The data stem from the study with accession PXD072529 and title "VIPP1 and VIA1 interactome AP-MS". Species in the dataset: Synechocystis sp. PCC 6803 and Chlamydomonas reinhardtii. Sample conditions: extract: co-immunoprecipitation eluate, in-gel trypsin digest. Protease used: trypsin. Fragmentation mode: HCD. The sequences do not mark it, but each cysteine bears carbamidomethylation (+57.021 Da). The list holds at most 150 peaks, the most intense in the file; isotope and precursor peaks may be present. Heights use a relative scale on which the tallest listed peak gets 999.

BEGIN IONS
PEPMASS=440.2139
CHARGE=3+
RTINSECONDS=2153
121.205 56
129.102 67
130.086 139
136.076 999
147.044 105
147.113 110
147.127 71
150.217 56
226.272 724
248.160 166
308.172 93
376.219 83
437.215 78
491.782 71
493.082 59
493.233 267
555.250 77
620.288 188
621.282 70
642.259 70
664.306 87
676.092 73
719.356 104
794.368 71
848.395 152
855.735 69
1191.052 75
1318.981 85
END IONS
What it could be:
#1 YGLHEVDEGATK, confident
Calculated monoisotopic mass: 1317.6201 Da | Precursor error: -0.2 ppm | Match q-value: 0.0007 | Precursor neutral mass: 1317.620 Da | Order not shown by the fragments: Y1-L3, D7-E8, G9-A10
Peak annotations: 129.10 [y1-H2O], 130.09 [y1-NH3], 136.08 [Imm-Y], 147.11 [y1], 248.16 [y2], 308.17 [internal-GLH], 376.22 [y4], 437.22 [internal-GLHE], 493.23 [y9++], 620.29 [y6], 719.36 [y7], 848.40 [y8]